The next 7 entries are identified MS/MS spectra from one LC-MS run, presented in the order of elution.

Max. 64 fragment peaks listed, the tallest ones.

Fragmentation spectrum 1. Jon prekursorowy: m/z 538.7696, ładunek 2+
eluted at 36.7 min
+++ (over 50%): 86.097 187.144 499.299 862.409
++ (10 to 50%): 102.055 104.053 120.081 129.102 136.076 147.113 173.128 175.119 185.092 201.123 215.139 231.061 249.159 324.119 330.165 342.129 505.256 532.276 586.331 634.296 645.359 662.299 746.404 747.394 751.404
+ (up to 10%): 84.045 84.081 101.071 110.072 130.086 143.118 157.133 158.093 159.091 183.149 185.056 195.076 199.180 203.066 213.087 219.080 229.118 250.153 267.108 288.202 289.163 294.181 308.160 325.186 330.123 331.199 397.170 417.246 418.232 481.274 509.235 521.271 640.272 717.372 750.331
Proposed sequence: DDVTLDEIR isolated at M+1, probability 0.99
Assigned peaks:
ion	m/z
Imm-L/I	86.097
y6	746.404
b2	231.061
y1	175.119
y5	645.359
Imm-E	102.055
int. TLD	330.165
y4	532.276
y2	288.202
a2	203.066
y3	417.246
Imm-E-18	84.045
y1-17	158.093

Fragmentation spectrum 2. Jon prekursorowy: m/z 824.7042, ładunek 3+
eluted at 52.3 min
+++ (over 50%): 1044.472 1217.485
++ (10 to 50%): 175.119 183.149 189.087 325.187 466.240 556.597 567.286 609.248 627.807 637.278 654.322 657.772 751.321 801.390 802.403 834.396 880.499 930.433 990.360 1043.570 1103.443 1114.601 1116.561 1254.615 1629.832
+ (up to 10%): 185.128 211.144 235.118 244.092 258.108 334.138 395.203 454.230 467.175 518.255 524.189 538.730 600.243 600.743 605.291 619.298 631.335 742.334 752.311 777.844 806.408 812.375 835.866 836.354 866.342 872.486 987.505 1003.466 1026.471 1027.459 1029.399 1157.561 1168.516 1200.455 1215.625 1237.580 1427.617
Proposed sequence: STYDPHC(cam)EINPLNEFSTAGYR isolated at M+1, probability 0.99
Assigned peaks:
ion	m/z
y9	1044.472
b10	1217.485
y6	654.322
y7	801.390
y8	930.433
int. PHC(cam)EIN	751.321
int. PL-28	183.149
b10(2+)	609.248
y1	175.119
b9	1103.443
y5	567.286
y11(2+)	627.807
int. INP	325.187
y11	1254.615
b11(2+)	657.772
b8	990.360
int. PHC(cam)EI	637.278
b2	189.087
y4	466.240
y3	395.203
b10-18(2+) isotope	600.743
int. PL	211.144
int. EINP	454.230
int. NE	244.092
y10	1157.561
int. PHC(cam)E	524.189
y9-18	1026.471
b4	467.175
b10-18(2+)	600.243
b14(2+)	835.866
y11-17(2+)	619.298
b3-18	334.138
int. PH	235.118
b10-17	1200.455
b12	1427.617
y11-17	1237.580

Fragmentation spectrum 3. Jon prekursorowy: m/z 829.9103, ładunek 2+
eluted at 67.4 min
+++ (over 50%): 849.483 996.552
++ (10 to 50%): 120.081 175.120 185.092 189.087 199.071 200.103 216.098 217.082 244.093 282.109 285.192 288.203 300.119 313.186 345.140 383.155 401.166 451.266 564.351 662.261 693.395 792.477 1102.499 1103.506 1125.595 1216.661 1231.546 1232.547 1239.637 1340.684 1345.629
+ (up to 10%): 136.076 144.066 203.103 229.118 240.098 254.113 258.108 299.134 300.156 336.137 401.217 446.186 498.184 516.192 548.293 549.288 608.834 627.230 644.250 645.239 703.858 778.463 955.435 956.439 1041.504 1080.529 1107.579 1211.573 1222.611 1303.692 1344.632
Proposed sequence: DTTTNEFGVEIYLR isolated at M+1, probability 0.99
Assigned peaks:
ion	m/z
y7	849.483
y8	996.552
y5	693.395
y10	1239.637
b3-18	300.119
y9	1125.595
y3	451.266
y1	175.120
b4-18	401.166
y4	564.351
b2-18	199.071
y11	1340.684
b2	217.082
int. TT-18	185.092
y2	288.203
a2	189.087
b6	662.261
int. TN	216.098
Imm-F	120.081
int. NE	244.093
int. TNE	345.140
b6-17	645.239
int. VE	229.118
Imm-Y	136.076
b6-18	644.250
y9-18	1107.579
y10-17	1222.611
int. TT	203.103
b5-17	516.192
int. TTNE	446.186

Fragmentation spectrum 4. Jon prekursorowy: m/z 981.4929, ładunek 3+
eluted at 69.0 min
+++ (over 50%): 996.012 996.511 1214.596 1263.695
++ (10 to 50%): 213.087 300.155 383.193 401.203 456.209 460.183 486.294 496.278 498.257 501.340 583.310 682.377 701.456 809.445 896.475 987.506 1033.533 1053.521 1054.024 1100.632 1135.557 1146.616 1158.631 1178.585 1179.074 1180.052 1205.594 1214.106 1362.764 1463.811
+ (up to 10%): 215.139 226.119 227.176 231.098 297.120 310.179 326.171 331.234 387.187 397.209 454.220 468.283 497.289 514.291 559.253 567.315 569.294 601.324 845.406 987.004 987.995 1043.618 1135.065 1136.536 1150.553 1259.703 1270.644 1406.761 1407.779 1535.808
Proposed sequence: GLETIASYDPQTEEFILHSPTITSYK isolated at M+2, probability 0.99
Assigned peaks:
ion	m/z
y17(2+) isotope	996.511
y17(2+)	996.012
b4-18	383.193
y21(2+)	1214.106
b4	401.203
b5-18	496.278
y8	896.475
y18(2+) isotope	1054.024
y9	1033.533
y20(2+)	1178.585
y10	1146.616
y7	809.445
y19(2+) isotope	1135.557
b3	300.155
y4	498.257
y18(2+)	1053.521
y17-17(2+)	987.506
a5	486.294
y21-17(2+)	1205.594
int. PQTE	456.209
y3	397.209
b6-18	567.315
y11	1259.703
y19(2+)	1135.065
y17-18(2+)	987.004
b5	514.291
y2	310.179
y22(2+)	1270.644
y13	1535.808
y12	1406.761

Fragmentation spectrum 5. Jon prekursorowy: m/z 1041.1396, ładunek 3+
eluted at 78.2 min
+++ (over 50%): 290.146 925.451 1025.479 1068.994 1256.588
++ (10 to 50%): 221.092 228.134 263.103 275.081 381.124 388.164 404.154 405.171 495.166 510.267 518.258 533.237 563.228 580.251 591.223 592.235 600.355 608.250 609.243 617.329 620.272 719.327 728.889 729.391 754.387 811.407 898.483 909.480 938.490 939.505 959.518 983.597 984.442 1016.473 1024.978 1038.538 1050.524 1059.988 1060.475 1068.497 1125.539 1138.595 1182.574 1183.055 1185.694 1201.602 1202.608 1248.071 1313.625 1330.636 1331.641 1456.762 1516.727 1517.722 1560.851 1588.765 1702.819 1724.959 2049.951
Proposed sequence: GYC(cam)NIFDISPSYN(deam)AWEYINGHVIDDR isolated at M+2, probability 0.90
Assigned peaks:
ion	m/z
y17(2+)	1025.479
y18(2+)	1068.994
y2	290.146
y21(2+)	1256.588
y8	925.451
b5	608.250
int. C(cam)N	275.081
y10 isotope	1202.608
y10	1201.602
y12 isotope	1517.722
y4	518.258
y7	811.407
y9	1038.538
y11 isotope	1331.641
b5-17	591.223
y11	1330.636
y12	1516.727
y3	405.171
y19(2+)	1125.539
int. C(cam)NI	388.164
y5	617.329
y18-17(2+)	1060.475
b3	381.124
y20(2+)	1183.055
int. FD	263.103
b4	495.166
y21-17(2+)	1248.071
y6	754.387
y17-18(2+)	1016.473
int. NI	228.134
y18-18(2+)	1059.988
y11-17	1313.625
y17	2049.951
b2	221.092

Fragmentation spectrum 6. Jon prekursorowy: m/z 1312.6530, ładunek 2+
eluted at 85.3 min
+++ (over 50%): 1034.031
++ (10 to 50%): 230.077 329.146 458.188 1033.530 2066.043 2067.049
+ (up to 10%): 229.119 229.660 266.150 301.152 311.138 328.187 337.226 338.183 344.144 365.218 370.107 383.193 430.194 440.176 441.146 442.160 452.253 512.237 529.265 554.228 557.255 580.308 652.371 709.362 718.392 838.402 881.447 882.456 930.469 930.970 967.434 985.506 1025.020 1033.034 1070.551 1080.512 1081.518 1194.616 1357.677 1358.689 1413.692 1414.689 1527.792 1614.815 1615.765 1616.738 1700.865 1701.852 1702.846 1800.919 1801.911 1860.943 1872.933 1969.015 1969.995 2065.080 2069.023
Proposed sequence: NDVEVPPAVSSLGYLLEEEELYR isolated at M+3, probability 0.99
Assigned peaks:
ion	m/z
y18(2+) 2nd isotope	1034.031
y18(2+) isotope	1033.530
b4	458.188
b3	329.146
b2	230.077
y18(2+)	1033.034
b5	557.255
int. VPPA	365.218
y11 isotope	1414.689
y18	2065.080
b4-18	440.176
int. PPA	266.150
a3	301.152
int. VEV	328.187
int. PPAVS	452.253
y8 isotope	1081.518
a4	430.194
y7	967.434
a5	529.265
y6	838.402
int. DVE	344.144
y11	1413.692
y14	1700.865
y8	1080.512
b3-18	311.138
y2	338.183
y5	709.362
y4	580.308

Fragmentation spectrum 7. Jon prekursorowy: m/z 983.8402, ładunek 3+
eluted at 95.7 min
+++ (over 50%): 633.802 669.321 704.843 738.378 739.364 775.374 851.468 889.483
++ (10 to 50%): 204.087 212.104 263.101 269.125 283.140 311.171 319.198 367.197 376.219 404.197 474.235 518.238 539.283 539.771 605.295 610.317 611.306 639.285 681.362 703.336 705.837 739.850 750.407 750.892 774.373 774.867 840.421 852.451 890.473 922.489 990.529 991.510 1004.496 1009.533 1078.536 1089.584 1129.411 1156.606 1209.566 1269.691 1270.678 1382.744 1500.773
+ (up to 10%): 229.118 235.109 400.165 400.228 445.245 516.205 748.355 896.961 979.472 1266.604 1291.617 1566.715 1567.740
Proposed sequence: NPVYGPFFGVMGAASAIIFSALGAAYGTAK isolated at M+1, probability 0.95
Assigned peaks:
ion	m/z
y8	738.378
b7	775.374
y9	851.468
y12	1156.606
b10	1078.536
y11	1009.533
y13	1269.691
y10	922.489
y5	539.283
b3	311.171
b2	212.104
y7	681.362
y4	376.219
y6	610.317
y11-18	991.510
y3	319.198
y14	1382.744
b11	1209.566
b4	474.235
int. FS	235.109
b9	979.472
b12	1266.604
b16	1566.715

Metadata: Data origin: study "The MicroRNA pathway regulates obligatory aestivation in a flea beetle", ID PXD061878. This sample is of Psylliodes chrysocephalus origin. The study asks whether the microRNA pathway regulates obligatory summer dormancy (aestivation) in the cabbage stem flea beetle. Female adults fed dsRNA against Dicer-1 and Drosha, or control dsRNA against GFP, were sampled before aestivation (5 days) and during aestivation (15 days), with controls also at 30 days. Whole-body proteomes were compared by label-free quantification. Experimental condition: material: whole body, adult females (pool of 4). Peptides were generated by digestion with trypsin. The spectra come from Q Exactive, and fragmentation was by HCD.